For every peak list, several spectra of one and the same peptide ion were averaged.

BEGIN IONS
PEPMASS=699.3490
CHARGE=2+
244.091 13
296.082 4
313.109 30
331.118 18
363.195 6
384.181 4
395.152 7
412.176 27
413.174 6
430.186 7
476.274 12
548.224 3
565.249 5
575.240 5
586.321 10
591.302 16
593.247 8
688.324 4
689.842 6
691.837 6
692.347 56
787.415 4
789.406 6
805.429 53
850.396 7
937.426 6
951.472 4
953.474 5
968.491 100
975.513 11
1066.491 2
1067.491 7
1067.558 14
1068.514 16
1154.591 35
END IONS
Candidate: DQSVYLTDLSTR
ID confidence: 99%
Matched intensity: 81%; Cleavages seen: 8 of 11; Residues whose order the peaks leave open: D1-Q2, S10-R12
Peak identities:
b(2) 244.091
b(3)-18 313.109
b(3) 331.118
y(3) 363.195
b(4)-18 412.176
b(4)-18 13C 413.174
b(4) 430.186
y(4) 476.274
a(5) 565.249
b(5)-18 575.240
y(5) 591.302
b(5) 593.247
b(6)-18 688.324
y(6) 692.347
y(7)-18 787.415
y(7) 805.429
y(8)-17 951.472
y(8) 968.491
y(9) 1067.558
y(10) 1154.591

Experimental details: In terms of species, the sample is from Zea mays. Fragmentation used: CID.